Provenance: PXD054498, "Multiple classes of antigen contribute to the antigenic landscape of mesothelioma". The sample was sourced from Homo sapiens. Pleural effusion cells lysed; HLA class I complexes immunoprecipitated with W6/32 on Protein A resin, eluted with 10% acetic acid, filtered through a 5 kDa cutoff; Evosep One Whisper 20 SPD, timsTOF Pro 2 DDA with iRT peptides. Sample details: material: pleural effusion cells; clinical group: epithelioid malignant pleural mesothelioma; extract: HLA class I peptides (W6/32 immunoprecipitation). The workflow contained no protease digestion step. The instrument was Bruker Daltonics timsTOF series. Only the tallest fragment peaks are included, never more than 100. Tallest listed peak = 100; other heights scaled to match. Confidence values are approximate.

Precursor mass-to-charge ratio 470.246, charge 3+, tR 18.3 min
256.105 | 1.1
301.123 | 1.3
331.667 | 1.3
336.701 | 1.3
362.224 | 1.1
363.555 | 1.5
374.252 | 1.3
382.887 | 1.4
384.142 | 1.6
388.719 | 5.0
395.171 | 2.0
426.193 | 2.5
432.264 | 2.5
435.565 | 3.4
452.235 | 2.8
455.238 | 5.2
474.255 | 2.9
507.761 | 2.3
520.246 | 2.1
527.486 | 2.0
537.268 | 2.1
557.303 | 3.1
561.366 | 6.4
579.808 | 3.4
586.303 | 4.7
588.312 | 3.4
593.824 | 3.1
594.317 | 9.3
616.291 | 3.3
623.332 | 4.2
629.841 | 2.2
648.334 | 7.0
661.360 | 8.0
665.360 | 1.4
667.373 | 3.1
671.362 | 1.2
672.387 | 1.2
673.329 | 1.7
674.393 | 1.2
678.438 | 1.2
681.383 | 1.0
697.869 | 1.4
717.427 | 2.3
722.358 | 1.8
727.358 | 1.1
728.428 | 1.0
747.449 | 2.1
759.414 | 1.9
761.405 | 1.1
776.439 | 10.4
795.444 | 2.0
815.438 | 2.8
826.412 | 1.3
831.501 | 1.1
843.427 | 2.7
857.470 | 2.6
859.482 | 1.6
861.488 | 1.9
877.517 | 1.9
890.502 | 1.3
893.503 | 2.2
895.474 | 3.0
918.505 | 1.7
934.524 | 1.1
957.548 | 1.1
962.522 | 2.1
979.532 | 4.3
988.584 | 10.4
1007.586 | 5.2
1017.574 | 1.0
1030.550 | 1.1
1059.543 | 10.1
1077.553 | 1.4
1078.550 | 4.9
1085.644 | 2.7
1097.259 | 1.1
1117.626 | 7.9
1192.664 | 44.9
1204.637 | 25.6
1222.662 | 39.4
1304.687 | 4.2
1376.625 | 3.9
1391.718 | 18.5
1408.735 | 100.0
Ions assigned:
761.405  y5
1192.664  y8
661.360  y9^2
520.246  b4
648.334  b5
776.439  b6
388.719  b6^2
962.522  b7
1204.637  b9
616.291  y4-NH3
588.312  y8-NH3^2
1304.687  y9-NH3
759.414  b6-NH3
1059.543  b8-NH3
593.824  b9-H2O^2
594.317  b9-NH3^2
934.524  a7
1408.735  precursor
432.264  FRK internal
First choice: SEFRKKWNKW
Confidence in the match: fairly confident
Alternatives: none close
Modifications: none | Theoretical neutral mass: 1407.7412 Da | Cleavages seen: 7 of 9 | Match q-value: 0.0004 | Source protein: Pro-adrenomedullin (ADM, P35318) | Residues: 28-37 | Precursor neutral mass: 1407.716 Da | Residues the ladder does not order: F3-R4, N8-K9